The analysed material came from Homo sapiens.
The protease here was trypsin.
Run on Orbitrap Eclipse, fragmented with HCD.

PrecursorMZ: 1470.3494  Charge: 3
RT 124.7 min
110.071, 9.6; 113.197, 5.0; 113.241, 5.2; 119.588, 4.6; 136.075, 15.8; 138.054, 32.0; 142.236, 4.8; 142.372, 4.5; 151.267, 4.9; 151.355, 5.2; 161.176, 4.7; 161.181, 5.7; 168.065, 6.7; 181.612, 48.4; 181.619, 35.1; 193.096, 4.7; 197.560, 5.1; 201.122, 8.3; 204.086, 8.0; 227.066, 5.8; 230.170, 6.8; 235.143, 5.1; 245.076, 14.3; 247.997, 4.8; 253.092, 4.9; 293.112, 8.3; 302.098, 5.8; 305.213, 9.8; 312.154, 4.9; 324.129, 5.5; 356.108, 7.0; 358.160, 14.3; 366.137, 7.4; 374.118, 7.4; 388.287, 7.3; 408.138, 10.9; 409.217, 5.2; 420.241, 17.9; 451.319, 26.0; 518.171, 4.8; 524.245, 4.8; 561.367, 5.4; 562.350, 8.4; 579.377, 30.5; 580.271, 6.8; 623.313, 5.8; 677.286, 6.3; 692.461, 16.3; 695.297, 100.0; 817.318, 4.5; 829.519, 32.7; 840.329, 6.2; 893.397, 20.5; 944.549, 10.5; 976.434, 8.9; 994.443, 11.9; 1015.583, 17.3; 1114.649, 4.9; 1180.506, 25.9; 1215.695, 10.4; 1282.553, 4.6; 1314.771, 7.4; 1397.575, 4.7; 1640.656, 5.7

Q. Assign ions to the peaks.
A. y1 +K(+304.21) at 451.319; y2 +Q at 579.377; y3 +I at 692.461; y4 +H at 829.519; y5 +D at 944.549; y6 +A at 1015.583; y7 +V at 1114.649; y8 +T at 1215.695; y9 +V at 1314.771; b1 +(+304.21)-D at 420.241; b2 +C(+57.02) at 580.271; b3 +D at 695.297; b5 +PT at 893.397; b6 +T at 994.443; b8 +GE at 1180.506; b12 at 1640.656; y2-H2O at 561.367; y2-NH3 at 562.350; b3-H2O at 677.286; b6-H2O at 976.434; internal VT at 201.122; internal DE-H2O at 227.066; internal DE at 245.076; internal DH at 253.092; internal YE at 293.112; internal DEG at 302.098; internal ADH at 324.129; internal EDE-H2O at 356.108; internal LED at 358.160; internal EDE at 374.118; internal YED at 408.138; Imm-H at 110.071; Imm-Y at 136.075; cleaved tag at 305.213

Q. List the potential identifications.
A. {"(+304.21)-DC(+57.02)DPTTGETDDEGYEDEYVLEDLEVTVADHIQK(+304.21)": "almost certain, 99%"}

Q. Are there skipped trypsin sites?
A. No missed sites.